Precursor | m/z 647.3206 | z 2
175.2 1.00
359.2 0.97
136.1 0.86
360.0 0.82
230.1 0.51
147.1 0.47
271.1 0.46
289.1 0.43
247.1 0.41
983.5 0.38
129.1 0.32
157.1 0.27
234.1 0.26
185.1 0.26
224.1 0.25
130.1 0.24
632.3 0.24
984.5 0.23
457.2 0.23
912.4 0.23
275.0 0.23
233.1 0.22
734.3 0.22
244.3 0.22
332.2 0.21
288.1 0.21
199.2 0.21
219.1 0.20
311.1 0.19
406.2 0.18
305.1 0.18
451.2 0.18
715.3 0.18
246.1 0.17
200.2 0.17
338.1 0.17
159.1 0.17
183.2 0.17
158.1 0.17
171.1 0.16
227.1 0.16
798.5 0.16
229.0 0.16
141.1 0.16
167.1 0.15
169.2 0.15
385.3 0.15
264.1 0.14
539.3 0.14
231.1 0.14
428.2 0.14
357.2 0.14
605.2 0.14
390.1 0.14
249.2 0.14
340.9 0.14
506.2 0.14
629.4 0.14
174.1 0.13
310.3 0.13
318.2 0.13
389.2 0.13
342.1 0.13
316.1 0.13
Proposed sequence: RPGAIS(ph)TGDIAR 90%; else RPGAIST(ph)GDIAR 5%
Theoretical neutral mass: 1292.6238 Da; Explained intensity: 26%; Bonds covered: 6 of 11; Organism: Mus musculus; Residues the ladder does not order: R1-G3, I5-S6, T7-D9
Labelled peaks (first sequence): 175.2 -> y1 +R | 246.1 -> y2 +A | 359.2 -> y3 +I | 632.3 -> y6 +TGD | 912.4 -> y8 +IS(ph) | 983.5 -> y9 +A | 311.1 -> b3 +RPG | 157.1 -> y1-H2O | 129.1 -> a1 | 457.2 -> y4-NH3 or y8 2+ | 984.5 -> y9 13C

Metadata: The sample was sourced from Mus musculus. MS/MS acquired on Orbitrap Fusion Lumos. MS2 resolution: low (0.5 m/z tolerance).